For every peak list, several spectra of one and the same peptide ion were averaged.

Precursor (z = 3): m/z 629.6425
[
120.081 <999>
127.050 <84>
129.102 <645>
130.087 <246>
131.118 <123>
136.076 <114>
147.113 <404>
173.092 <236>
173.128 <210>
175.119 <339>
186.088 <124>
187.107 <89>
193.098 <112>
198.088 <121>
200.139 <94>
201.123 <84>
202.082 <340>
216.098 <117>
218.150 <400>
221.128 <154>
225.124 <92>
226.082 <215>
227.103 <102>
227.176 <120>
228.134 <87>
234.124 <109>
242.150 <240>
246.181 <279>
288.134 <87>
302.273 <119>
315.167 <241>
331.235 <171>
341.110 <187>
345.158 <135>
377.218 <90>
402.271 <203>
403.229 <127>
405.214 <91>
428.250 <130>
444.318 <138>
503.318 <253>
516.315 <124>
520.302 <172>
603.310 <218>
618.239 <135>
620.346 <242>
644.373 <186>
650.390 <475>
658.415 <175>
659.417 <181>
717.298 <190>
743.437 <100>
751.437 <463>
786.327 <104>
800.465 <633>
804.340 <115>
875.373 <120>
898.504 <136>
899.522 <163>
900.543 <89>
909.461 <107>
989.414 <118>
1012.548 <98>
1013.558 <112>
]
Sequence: GDSKDDVSANFTFTGVVK - 99%
Mods: none | Elemental formula: C82H127N21O30 | Theoretical neutral mass: 1885.9058 Da | Bond coverage: 12 of 17 | Residues whose order the peaks leave open: G1-D6
Fragment matches: imm. F 120.081; y1-H2O 129.102; y1-NH3 130.087; y1 147.113; y3++ 173.128; y2 246.181; y4 402.271; internal-FTGV 405.214; y5 503.318; b6 618.239; y6 650.390; b7 717.298; y7 751.437; b8-H2O 786.327; b8 804.340; b9 875.373; y8 898.504; b10 989.414; y9 1012.548; y9 isotope 1013.558

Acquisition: Material from Escherichia coli was analysed. The data were collected using HCD fragmentation.